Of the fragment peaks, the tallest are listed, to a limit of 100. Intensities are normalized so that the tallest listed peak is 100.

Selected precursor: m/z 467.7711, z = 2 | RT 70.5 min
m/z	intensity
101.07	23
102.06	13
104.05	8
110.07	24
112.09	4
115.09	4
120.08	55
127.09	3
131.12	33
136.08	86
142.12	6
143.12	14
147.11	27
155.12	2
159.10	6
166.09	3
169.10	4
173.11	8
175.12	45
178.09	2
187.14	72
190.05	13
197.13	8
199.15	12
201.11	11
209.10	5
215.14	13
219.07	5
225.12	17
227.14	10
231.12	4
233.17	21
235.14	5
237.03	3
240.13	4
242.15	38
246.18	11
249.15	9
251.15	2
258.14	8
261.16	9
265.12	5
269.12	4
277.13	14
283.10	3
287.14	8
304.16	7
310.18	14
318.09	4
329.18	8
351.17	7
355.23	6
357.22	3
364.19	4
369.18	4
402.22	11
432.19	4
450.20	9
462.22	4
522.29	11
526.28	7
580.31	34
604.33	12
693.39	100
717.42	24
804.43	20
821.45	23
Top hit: IQLIYER
Confidence: very strong
Other candidates: none
Calculated mass: 933.5284 Da
Bond coverage: 5 of 6
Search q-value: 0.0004
Protein: Spliceosome associated factor 3, U4/U6 recycling protein (SART3, A0A8V0ZQW6)
Residues: 302-308
Protein's organism: Gallus gallus
Measured neutral mass: 933.528 Da
Residues whose order the peaks leave open: I4-Y5
Peaks accounted for:
ion	m/z
y1	175.12
y2	304.16
y4	580.31
y5	693.39
y6	821.45
b2	242.15
b3	355.23
y2-NH3	287.14
y3-NH3	450.20
y6-NH3	804.43
y6-H2O(2+)	402.22
b2-NH3	225.12
Q immonium	101.07
R-NH3 immonium	112.09
Y immonium	136.08

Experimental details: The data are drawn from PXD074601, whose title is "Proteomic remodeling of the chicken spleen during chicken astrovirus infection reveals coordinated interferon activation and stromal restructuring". Organism(s): Gallus gallus. Enzymatic digestion was performed using trypsin. MS used: Q Exactive.